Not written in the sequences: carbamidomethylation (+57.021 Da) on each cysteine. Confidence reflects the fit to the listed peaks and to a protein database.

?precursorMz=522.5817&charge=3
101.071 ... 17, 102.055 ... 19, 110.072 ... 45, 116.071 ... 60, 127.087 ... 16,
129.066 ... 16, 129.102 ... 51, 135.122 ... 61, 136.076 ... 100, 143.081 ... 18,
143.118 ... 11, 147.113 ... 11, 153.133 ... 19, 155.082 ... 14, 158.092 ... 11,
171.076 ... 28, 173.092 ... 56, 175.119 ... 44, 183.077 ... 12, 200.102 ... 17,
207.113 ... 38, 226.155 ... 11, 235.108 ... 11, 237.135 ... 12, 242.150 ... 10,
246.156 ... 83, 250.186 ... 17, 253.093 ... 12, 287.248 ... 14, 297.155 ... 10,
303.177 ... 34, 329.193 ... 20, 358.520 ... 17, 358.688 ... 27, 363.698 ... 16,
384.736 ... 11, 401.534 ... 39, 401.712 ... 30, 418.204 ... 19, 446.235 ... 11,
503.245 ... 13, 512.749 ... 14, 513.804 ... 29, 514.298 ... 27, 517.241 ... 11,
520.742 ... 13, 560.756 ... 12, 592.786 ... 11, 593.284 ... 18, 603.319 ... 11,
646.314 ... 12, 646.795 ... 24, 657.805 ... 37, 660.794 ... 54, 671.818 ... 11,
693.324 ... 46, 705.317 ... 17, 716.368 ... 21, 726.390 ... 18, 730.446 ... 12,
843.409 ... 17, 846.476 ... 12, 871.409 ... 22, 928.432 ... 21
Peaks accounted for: 102.055 = Imm-E; 136.076 = Imm-Y; 158.092 = y1-NH3; 175.119 = y1; 207.113 = a2; 235.108 = b2; 246.156 = y2; 401.534 = y10+++; 401.712 = y7++; 446.235 = y4; 560.756 = b9++; 592.786 = y10-H2O++; 593.284 = y10-NH3++; 646.314 = y6; 657.805 = y11-NH3++; 660.794 = b11++; 693.324 = y12-NH3++
Best hit: YAEERDRAEAEAR
Confidence: 99%
PTMs: none
Chemical formula: C63H100N22O25
Calculated monoisotopic mass: 1564.7230 Da
Precursor error: +0.2 ppm
Explained intensity: 37%
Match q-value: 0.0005
Measured neutral mass: 1564.723 Da
Order not fixed by the main ion series: Y1-A2, E4-D6, A8-E9, A10-E11

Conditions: Species of origin: Mus musculus. The sample: treatment: pulsed SILAC heavy lysine diet. Cleavage enzyme: trypsin. Which fragmentation method? HCD.